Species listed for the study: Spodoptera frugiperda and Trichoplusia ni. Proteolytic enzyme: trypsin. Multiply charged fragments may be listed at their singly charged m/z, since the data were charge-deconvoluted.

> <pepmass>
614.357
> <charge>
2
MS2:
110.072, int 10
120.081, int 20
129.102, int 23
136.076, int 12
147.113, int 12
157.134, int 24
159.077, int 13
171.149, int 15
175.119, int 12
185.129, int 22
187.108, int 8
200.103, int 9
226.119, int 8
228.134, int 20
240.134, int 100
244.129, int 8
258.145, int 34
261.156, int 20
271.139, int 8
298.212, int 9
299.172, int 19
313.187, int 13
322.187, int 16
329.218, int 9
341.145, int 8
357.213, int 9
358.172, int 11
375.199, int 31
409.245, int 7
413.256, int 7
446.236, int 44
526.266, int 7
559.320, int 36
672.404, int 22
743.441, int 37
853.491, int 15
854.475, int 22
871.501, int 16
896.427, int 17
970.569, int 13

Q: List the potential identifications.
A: ASVVQAILANNK (prob. 0.99)

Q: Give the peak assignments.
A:
129.102,y1-H2O+
147.113,y1+
157.134,AI-CO internal
159.077,b2+
185.129,AI internal
187.108,SV internal
200.103,QA internal
228.134,VQ internal
240.134,b3-H2O+
244.129,y2-NH3+
258.145,b3+
261.156,y2+
298.212,AIL internal
299.172,VQA internal
313.187,QAI internal
329.218,a4+
357.213,b4+
358.172,y3-NH3+
375.199,y3+
446.236,y4+
559.320,y5+
672.404,y6+
743.441,y7+
854.475,y8-NH3+
871.501,y8+
970.569,y9+

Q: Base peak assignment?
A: m/z 240.134 represents b3-H2O+, namely the first 3 residues (ASV), charge 1+ after loss of water.

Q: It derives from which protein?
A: SFRICE_011331 (SFRICE_011331, A0A2H1WQ29, Spodoptera frugiperda), residues 548 to 559 (not unique: other genes encoding it, 1).

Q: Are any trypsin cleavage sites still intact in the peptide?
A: Count: 0.